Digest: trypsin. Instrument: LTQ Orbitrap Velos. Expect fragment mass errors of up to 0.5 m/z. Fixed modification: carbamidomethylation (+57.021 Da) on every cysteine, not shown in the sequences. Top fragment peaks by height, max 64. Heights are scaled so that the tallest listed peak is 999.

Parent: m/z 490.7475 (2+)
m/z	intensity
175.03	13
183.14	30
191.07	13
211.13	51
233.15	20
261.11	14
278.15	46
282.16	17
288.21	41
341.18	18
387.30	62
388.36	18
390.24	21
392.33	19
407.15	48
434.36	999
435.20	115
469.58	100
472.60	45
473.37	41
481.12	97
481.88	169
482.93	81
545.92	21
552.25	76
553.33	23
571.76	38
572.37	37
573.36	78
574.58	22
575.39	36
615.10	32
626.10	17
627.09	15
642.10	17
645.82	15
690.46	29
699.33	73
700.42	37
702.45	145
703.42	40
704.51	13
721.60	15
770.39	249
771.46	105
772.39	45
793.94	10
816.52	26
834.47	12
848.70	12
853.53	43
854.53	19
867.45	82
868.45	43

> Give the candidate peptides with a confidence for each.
{"LPAFCSSAK": "99%"}

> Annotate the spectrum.
| m/z | ion |
|---|---|
| 183.14 | a_2 |
| 211.13 | b_2 |
| 288.21 | y_3-NH3 |
| 434.36 | y_8++ |
| 481.88 | p-H2O++ |
| 552.25 | y_5 |
| 553.33 | y_5 iso1 |
| 699.33 | y_6 |
| 700.42 | y_6 iso1 |
| 770.39 | y_7 |
| 771.46 | y_7 iso1 |
| 816.52 | b_8-H2O |
| 867.45 | y_8 |
| 868.45 | y_8 iso1 |

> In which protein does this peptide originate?
Putative polygalacturonase non-catalytic subunit (D5086_0000131040, A0A4U5Q728), residues 90 to 98.